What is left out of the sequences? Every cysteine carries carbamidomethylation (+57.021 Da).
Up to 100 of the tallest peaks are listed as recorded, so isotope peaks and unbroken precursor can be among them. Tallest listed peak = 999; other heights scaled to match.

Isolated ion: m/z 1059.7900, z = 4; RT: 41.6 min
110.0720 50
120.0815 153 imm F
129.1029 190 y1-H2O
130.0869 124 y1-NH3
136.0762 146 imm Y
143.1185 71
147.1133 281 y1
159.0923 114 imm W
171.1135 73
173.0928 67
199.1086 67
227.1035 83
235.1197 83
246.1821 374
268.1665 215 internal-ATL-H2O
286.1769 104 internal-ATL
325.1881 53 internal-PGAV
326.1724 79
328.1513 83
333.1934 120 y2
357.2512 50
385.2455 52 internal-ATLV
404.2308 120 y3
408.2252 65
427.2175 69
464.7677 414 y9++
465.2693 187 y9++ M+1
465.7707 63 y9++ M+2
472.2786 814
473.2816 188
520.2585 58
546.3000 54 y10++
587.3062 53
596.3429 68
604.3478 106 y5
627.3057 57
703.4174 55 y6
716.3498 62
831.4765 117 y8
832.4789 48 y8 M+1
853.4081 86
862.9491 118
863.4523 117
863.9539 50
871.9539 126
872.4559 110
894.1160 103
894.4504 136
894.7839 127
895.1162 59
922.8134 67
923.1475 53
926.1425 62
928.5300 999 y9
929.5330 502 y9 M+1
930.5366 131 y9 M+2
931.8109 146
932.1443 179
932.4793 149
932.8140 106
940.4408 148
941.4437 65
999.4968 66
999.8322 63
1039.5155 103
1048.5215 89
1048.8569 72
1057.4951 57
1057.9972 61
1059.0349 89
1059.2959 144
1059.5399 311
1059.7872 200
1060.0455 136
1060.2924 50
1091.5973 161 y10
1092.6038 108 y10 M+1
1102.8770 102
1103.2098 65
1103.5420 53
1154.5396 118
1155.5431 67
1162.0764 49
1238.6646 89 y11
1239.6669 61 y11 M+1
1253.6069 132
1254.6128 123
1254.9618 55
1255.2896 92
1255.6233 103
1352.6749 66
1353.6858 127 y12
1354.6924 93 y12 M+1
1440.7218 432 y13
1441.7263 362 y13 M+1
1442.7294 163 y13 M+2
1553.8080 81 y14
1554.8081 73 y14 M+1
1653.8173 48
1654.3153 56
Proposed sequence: AN(+0.98)PTVTLFPPSSEELQANKATLVCLISDFYPGAVTVAWK
ID confidence: 30%
Lower-ranked matches: ANPTVTLFPPSSEELQAN(+0.98)KATLVCLISDFYPGAVTVAWK (confidence 25%); ANPTVTLFPPSSEELQ(+0.98)ANKATLVCLISDFYPGAVTVAWK (confidence 15%); ANPTVTLFPPSSEELQANKATLVCLISDFYPGAVTVAWK isolated at M+1 (confidence 15%)
Neutral mass: 4235.131 Da

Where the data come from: Species of origin: Homo sapiens. Protease used: trypsin. The fragmentation method was HCD.